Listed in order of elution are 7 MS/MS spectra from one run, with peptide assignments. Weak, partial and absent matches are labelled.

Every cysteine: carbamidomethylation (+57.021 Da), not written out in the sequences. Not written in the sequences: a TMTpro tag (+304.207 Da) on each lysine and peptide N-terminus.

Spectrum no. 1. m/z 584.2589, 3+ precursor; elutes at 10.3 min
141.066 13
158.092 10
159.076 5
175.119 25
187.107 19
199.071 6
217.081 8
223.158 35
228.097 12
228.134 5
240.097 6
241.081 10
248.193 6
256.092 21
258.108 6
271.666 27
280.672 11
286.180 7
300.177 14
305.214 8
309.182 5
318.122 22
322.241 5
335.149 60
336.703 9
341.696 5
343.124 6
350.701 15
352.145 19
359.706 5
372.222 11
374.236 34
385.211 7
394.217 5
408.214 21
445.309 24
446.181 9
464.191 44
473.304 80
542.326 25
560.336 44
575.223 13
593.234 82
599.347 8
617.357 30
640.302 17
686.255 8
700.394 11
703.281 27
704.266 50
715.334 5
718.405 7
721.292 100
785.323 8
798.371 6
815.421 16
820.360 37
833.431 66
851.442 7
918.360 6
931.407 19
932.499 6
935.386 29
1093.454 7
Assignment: S[Phospho]VSGTDVQEECR (99%)
Protein match: Nuclear autoantigenic sperm protein (NASP, P49321); Species: Homo sapiens; Measured neutral mass: 1749.755 Da
Fragment matches:
141.066 13 int(GT-H2O)
158.092 10 y1-NH3
159.076 5 int(GT)
175.119 25 y1
187.107 19 int(VS)
199.071 6 int(TD-H2O)
217.081 8 int(TD)
223.158 35 unknown
228.097 12 unknown
228.134 5 int(VQ)
240.097 6 int(QE-H2O)
241.081 10 unknown
248.193 6 unknown
256.092 21 unknown
258.108 6 int(QE)
271.666 27 unknown
280.672 11 unknown
286.180 7 unknown
300.177 14 unknown
305.214 8 cleaved tag
309.182 5 unknown
318.122 22 y2-NH3
322.241 5 unknown
335.149 60 y2
336.703 9 unknown
341.696 5 unknown
343.124 6 unknown
350.701 15 unknown
352.145 19 y5-H2O²⁺
359.706 5 unknown
372.222 11 unknown
374.236 34 unknown
385.211 7 unknown
394.217 5 unknown
408.214 21 unknown
445.309 24 unknown
446.181 9 y3-H2O
464.191 44 y3
473.304 80 b2-H3PO4
542.326 25 unknown
560.336 44 b3-H3PO4
575.223 13 y4-H2O
593.234 82 y4
599.347 8 unknown
617.357 30 b4-H3PO4
640.302 17 b3-H2O
686.255 8 unknown
700.394 11 unknown
703.281 27 y5-H2O
704.266 50 y5-NH3
715.334 5 b4
718.405 7 b5-H3PO4
721.292 100 y5
785.323 8 unknown
798.371 6 b5-H2O
815.421 16 unknown
820.360 37 y6
833.431 66 b6-H3PO4
851.442 7 unknown
918.360 6 y7-NH3
931.407 19 b6
932.499 6 b7-H3PO4
935.386 29 y7
1093.454 7 y9

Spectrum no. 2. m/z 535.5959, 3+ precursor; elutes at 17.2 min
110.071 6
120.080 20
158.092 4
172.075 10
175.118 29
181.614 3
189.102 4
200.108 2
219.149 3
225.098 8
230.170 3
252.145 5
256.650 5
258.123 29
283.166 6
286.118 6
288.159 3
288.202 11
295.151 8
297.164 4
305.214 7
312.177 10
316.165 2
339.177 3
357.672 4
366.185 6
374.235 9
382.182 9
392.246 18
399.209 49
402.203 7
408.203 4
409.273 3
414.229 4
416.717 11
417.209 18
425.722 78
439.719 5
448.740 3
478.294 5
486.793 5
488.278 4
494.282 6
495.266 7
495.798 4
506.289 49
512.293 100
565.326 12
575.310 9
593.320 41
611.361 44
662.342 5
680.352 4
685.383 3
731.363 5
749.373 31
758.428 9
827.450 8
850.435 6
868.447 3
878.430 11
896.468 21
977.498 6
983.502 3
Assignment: SNSSS[Phospho]FVLSHR (99%)
Protein match: Oxytocin receptor (OXTR, P30559); Species: Homo sapiens; Measured neutral mass: 1603.766 Da
Fragment matches:
110.071 6 H immonium
120.080 20 F immonium
158.092 4 y1-NH3
172.075 10 unknown
175.118 29 y1
181.614 3 unknown
189.102 4 unknown
200.108 2 y3²⁺
219.149 3 unknown
225.098 8 int(SH)
230.170 3 unknown
252.145 5 unknown
256.650 5 y4²⁺
258.123 29 unknown
283.166 6 unknown
286.118 6 unknown
288.159 3 unknown
288.202 11 unknown
295.151 8 y2-NH3
297.164 4 unknown
305.214 7 cleaved tag
312.177 10 y2
316.165 2 unknown
339.177 3 unknown
357.672 4 unknown
366.185 6 unknown
374.235 9 unknown
382.182 9 y3-NH3
392.246 18 b1
399.209 49 y3
402.203 7 unknown
408.203 4 unknown
409.273 3 unknown
414.229 4 y7-H3PO4²⁺
416.717 11 unknown
417.209 18 unknown
425.722 78 unknown
439.719 5 unknown
448.740 3 unknown
478.294 5 a2
486.793 5 unknown
488.278 4 b2-H2O
494.282 6 y4-H2O
495.266 7 y4-NH3
495.798 4 unknown
506.289 49 b2
512.293 100 y4
565.326 12 a3
575.310 9 b3-H2O
593.320 41 b3
611.361 44 y5
662.342 5 b4-H2O
680.352 4 b4
685.383 3 unknown
731.363 5 unknown
749.373 31 b5-H3PO4
758.428 9 y6
827.450 8 y7-H3PO4
850.435 6 unknown
868.447 3 unknown
878.430 11 unknown
896.468 21 unknown
977.498 6 unknown
983.502 3 unknown

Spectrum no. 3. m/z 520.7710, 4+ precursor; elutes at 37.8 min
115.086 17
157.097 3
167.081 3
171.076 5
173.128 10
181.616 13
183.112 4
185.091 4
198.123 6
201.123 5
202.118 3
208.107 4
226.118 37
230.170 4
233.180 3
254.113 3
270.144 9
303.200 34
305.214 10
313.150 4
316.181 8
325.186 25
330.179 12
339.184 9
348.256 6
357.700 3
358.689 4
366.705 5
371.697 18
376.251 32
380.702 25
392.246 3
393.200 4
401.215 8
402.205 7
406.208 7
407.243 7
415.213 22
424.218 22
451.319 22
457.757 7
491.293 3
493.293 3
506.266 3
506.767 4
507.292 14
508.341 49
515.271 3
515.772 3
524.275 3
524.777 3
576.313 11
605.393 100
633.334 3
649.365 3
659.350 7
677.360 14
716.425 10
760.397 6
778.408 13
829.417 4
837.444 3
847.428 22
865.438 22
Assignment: AMS[Phospho]TTSISSPQPGK (75%) / AMST[Phospho]TSISSPQPGK (10%) / AMSTTSISS[Phospho]PQPGK (5%)
Positional isomers that this scan does not fully resolve.
Protein match: Drebrin-like protein (DBNL, Q9UJU6); Species: Homo sapiens; Measured neutral mass: 2079.055 Da
Fragment matches (first sequence):
115.086 17 unknown
157.097 3 int(SP-CO)
167.081 3 int(SP-H2O)
171.076 5 unknown
173.128 10 int(SI-CO)
181.616 13 unknown
183.112 4 int(SI-H2O)
185.091 4 int(SP)
198.123 6 int(PQ-CO)
201.123 5 int(SI)
202.118 3 unknown
208.107 4 unknown
226.118 37 int(PQ)
230.170 4 unknown
233.180 3 unknown
254.113 3 unknown
270.144 9 unknown
303.200 34 y3²⁺
305.214 10 cleaved tag
313.150 4 int(SPQ)
316.181 8 unknown
325.186 25 unknown
330.179 12 unknown
339.184 9 unknown
348.256 6 a1
357.700 3 unknown
358.689 4 unknown
366.705 5 unknown
371.697 18 unknown
376.251 32 b1
380.702 25 unknown
392.246 3 unknown
393.200 4 unknown
401.215 8 unknown
402.205 7 unknown
406.208 7 unknown
407.243 7 y5-NH3²⁺
415.213 22 unknown
424.218 22 unknown
451.319 22 y1
457.757 7 unknown
491.293 3 unknown
493.293 3 unknown
506.266 3 unknown
506.767 4 unknown
507.292 14 b2
508.341 49 y2
515.271 3 unknown
515.772 3 unknown
524.275 3 unknown
524.777 3 unknown
576.313 11 b3-H3PO4
605.393 100 y3
633.334 3 unknown
649.365 3 unknown
659.350 7 unknown
677.360 14 b4-H3PO4
716.425 10 y4-NH3
760.397 6 unknown
778.408 13 b5-H3PO4
829.417 4 unknown
837.444 3 unknown
847.428 22 unknown
865.438 22 b6-H3PO4

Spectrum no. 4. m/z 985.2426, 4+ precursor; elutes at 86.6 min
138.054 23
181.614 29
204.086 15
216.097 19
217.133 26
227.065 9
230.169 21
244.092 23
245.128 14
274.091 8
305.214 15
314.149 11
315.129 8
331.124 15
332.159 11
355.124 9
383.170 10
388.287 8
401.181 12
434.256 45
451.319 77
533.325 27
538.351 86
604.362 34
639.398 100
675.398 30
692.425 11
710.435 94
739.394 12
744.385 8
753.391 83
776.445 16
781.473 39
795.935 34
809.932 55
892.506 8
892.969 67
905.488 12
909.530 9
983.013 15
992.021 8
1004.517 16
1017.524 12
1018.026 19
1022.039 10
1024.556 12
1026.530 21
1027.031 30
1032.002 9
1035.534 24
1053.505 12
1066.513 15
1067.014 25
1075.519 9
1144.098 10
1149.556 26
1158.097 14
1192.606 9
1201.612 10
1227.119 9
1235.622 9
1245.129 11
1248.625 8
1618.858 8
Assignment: EVAATEEDVTRLPS[Phospho]PTSPFSSLSQDQAATSK (95%)
Protein match: LIM domain only protein 7 (LMO7, Q8WWI1); Species: Homo sapiens; Measured neutral mass: 3936.941 Da
Fragment matches:
138.054 23 unknown
181.614 29 unknown
204.086 15 unknown
216.097 19 int(SQ)
217.133 26 int(PF-CO)
227.065 9 unknown
230.169 21 unknown
244.092 23 int(QD)
245.128 14 int(PF)
274.091 8 unknown
305.214 15 cleaved tag
314.149 11 int(SPF-H2O)
315.129 8 int(DQA)
331.124 15 int(SQD)
332.159 11 int(SPF)
355.124 9 unknown
383.170 10 unknown
388.287 8 unknown
401.181 12 unknown
434.256 45 b1
451.319 77 y1
533.325 27 b2
538.351 86 y2
604.362 34 b3
639.398 100 y3
675.398 30 b4
692.425 11 y4-H2O
710.435 94 y4
739.394 12 unknown
744.385 8 b11-H2O²⁺
753.391 83 b11²⁺
776.445 16 b5
781.473 39 y5
795.935 34 unknown
809.932 55 b12²⁺
892.506 8 y6-NH3
892.969 67 b14-H3PO4²⁺
905.488 12 b6
909.530 9 y6
983.013 15 unknown
992.021 8 b16-H3PO4²⁺
1004.517 16 unknown
1017.524 12 unknown
1018.026 19 unknown
1022.039 10 unknown
1024.556 12 y7
1026.530 21 unknown
1027.031 30 unknown
1032.002 9 b16-H2O²⁺
1035.534 24 b17-H3PO4²⁺
1053.505 12 unknown
1066.513 15 unknown
1067.014 25 unknown
1075.519 9 b17-H2O²⁺
1144.098 10 unknown
1149.556 26 b8
1158.097 14 unknown
1192.606 9 unknown
1201.612 10 unknown
1227.119 9 unknown
1235.622 9 unknown
1245.129 11 unknown
1248.625 8 b9
1618.858 8 b12

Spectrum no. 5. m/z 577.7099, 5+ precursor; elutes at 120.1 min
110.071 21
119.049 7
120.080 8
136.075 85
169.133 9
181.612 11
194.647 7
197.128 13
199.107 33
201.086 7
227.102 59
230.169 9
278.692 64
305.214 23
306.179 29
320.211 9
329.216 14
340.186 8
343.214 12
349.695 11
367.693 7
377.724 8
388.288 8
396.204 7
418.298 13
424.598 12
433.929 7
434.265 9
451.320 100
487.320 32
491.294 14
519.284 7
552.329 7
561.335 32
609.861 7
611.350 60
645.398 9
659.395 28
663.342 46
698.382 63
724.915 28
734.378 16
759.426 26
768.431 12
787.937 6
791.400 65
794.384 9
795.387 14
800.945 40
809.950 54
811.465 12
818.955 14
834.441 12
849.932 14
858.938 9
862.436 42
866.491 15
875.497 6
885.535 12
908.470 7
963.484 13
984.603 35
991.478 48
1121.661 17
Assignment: LS[Phospho]PTSLVHPVMSTLPELSCK (95%)
Protein match: LIM domain-containing protein 1 (LIMD1, Q9UGP4); Species: Homo sapiens; Measured neutral mass: 2883.513 Da
Fragment matches:
110.071 21 H immonium
119.049 7 unknown
120.080 8 unknown
136.075 85 unknown
169.133 9 unknown
181.612 11 unknown
194.647 7 unknown
197.128 13 unknown
199.107 33 unknown
201.086 7 unknown
227.102 59 unknown
230.169 9 unknown
278.692 64 unknown
305.214 23 cleaved tag
306.179 29 y2²⁺
320.211 9 unknown
329.216 14 unknown
340.186 8 int(LPE)
343.214 12 unknown
349.695 11 y3²⁺
367.693 7 unknown
377.724 8 unknown
388.288 8 unknown
396.204 7 unknown
418.298 13 b1
424.598 12 unknown
433.929 7 unknown
434.265 9 unknown
451.320 100 y1
487.320 32 b2-H3PO4
491.294 14 unknown
519.284 7 y6²⁺
552.329 7 unknown
561.335 32 b8-H3PO4²⁺
609.861 7 b9-H3PO4²⁺
611.350 60 y2
645.398 9 unknown
659.395 28 b10-H3PO4²⁺
663.342 46 unknown
698.382 63 y3
724.915 28 b11-H3PO4²⁺
734.378 16 unknown
759.426 26 unknown
768.431 12 b12-H3PO4²⁺
787.937 6 unknown
791.400 65 unknown
794.384 9 unknown
795.387 14 unknown
800.945 40 unknown
809.950 54 unknown
811.465 12 y4
818.955 14 b13-H3PO4²⁺
834.441 12 unknown
849.932 14 unknown
858.938 9 b13-H2O²⁺
862.436 42 unknown
866.491 15 unknown
875.497 6 b14-H3PO4²⁺
885.535 12 b6-H3PO4
908.470 7 unknown
963.484 13 unknown
984.603 35 b7-H3PO4
991.478 48 unknown
1121.661 17 b8-H3PO4

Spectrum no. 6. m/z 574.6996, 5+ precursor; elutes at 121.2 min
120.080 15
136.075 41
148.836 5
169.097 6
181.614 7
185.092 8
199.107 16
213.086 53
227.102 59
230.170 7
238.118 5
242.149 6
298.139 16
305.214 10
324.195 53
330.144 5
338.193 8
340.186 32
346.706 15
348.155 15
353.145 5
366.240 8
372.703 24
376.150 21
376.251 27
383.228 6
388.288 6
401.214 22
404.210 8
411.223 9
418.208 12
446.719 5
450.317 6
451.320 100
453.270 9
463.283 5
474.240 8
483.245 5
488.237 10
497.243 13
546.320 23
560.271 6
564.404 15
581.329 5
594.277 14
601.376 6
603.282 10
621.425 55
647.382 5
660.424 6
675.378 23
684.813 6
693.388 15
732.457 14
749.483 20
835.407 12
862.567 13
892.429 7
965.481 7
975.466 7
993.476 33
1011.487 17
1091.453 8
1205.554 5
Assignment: AST[Phospho]FCGTPDYIAPEILQGLK (80%) / ASTFCGT[Phospho]PDYIAPEILQGLK (15%)
Positional isomers that this scan does not fully resolve.
Protein match: Protein kinase C delta type (PRKCD, Q05655); Species: Homo sapiens; Measured neutral mass: 2868.462 Da
Fragment matches (first sequence):
120.080 15 F immonium
136.075 41 Y immonium
148.836 5 unknown
169.097 6 unknown
181.614 7 unknown
185.092 8 unknown
199.107 16 unknown
213.086 53 unknown
227.102 59 unknown
230.170 7 unknown
238.118 5 unknown
242.149 6 unknown
298.139 16 int(APE)
305.214 10 cleaved tag
324.195 53 unknown
330.144 5 unknown
338.193 8 unknown
340.186 32 int(PEI)
346.706 15 unknown
348.155 15 unknown
353.145 5 unknown
366.240 8 unknown
372.703 24 unknown
376.150 21 int(PDY)
376.251 27 b1
383.228 6 unknown
388.288 6 unknown
401.214 22 unknown
404.210 8 unknown
411.223 9 int(IAPE)
418.208 12 unknown
446.719 5 unknown
450.317 6 unknown
451.320 100 y1
453.270 9 int(PEIL)
463.283 5 b2
474.240 8 unknown
483.245 5 unknown
488.237 10 unknown
497.243 13 unknown
546.320 23 b3-H3PO4
560.271 6 int(PDYIA)
564.404 15 y2
581.329 5 int(PEILQ)
594.277 14 unknown
601.376 6 y8²⁺
603.282 10 unknown
621.425 55 y3
647.382 5 unknown
660.424 6 unknown
675.378 23 unknown
684.813 6 unknown
693.388 15 b4-H3PO4
732.457 14 y4-NH3
749.483 20 y4
835.407 12 unknown
862.567 13 y5
892.429 7 unknown
965.481 7 unknown
975.466 7 unknown
993.476 33 unknown
1011.487 17 b7-H3PO4
1091.453 8 b7-H2O
1205.554 5 unknown

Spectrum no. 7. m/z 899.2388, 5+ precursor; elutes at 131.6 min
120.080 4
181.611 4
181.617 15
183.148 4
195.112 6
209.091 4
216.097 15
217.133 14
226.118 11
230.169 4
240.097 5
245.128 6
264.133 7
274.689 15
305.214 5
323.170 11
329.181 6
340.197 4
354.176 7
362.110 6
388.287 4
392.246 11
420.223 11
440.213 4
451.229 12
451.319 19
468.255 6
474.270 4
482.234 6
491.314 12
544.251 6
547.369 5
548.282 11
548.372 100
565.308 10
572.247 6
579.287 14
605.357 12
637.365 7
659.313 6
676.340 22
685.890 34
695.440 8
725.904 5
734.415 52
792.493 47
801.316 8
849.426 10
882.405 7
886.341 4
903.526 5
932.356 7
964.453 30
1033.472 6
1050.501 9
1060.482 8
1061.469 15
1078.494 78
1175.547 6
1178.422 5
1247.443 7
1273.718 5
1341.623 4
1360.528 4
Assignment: SVNEDDNPPS[Phospho]PIGGDMMDSLISQLQPPPQQQPFPK (75%) / SVNEDDNPPSPIGGDMMDS[Phospho]LISQLQPPPQQQPFPK (5%) / SVNEDDNPPSPIGGDMMDSLIS[Phospho]QLQPPPQQQPFPK (5%)
Positional isomers that this scan does not fully resolve.
Protein match: Mediator of RNA polymerase II transcription subunit 14 (MED14, O60244); Species: Homo sapiens; Measured neutral mass: 4491.158 Da
Fragment matches (first sequence):
120.080 4 F immonium
181.611 4 unknown
181.617 15 unknown
183.148 4 unknown
195.112 6 int(PP)
209.091 4 unknown
216.097 15 int(SQ)
217.133 14 int(PF-CO)
226.118 11 int(QP)
230.169 4 unknown
240.097 5 unknown
245.128 6 int(PF)
264.133 7 unknown
274.689 15 y2²⁺
305.214 5 cleaved tag
323.170 11 int(QPP)
329.181 6 int(ISQ)
340.197 4 unknown
354.176 7 int(PQQ)
362.110 6 int(PPS[Phospho])
388.287 4 unknown
392.246 11 b1
420.223 11 int(QPPP)
440.213 4 int(PIGGD)
451.229 12 int(PPQQ)
451.319 19 y1
468.255 6 unknown
474.270 4 unknown
482.234 6 int(PQQQ)
491.314 12 b2
544.251 6 unknown
547.369 5 unknown
548.282 11 int(PPPQQ)
548.372 100 y2
565.308 10 unknown
572.247 6 int(PPS[Phospho]PI)
579.287 14 int(PPQQQ)
605.357 12 b3
637.365 7 y8²⁺
659.313 6 unknown
676.340 22 int(PPPQQQ)
685.890 34 y9²⁺
695.440 8 y3
725.904 5 y10-NH3²⁺
734.415 52 y10²⁺
792.493 47 y4
801.316 8 unknown
849.426 10 b5
882.405 7 unknown
886.341 4 unknown
903.526 5 y5-NH3
932.356 7 unknown
964.453 30 b6
1033.472 6 unknown
1050.501 9 a7
1060.482 8 b7-H2O
1061.469 15 b7-NH3
1078.494 78 b7
1175.547 6 b8
1178.422 5 unknown
1247.443 7 unknown
1273.718 5 y8
1341.623 4 b10-H3PO4
1360.528 4 unknown

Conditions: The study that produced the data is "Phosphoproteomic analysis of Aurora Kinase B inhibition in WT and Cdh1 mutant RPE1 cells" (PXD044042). The sample originates from Homo sapiens. Urea lysis, reduction/alkylation, LysC/trypsin digestion, TMT16 labelling, pooling, Fe-NTA phosphopeptide enrichment, StageTip desalting; hrMS2 on Orbitrap Eclipse (flow-through fractionated by basic reverse phase for RTS-SPS-MS3). Conditions of this sample: strain: RPE1; material: cells; tmt mix: wild type and Cdh1 mutant, barasertib and untreated. Proteolysis: trypsin. The mass spectrometer used was Orbitrap Eclipse, with HCD as the fragmentation method.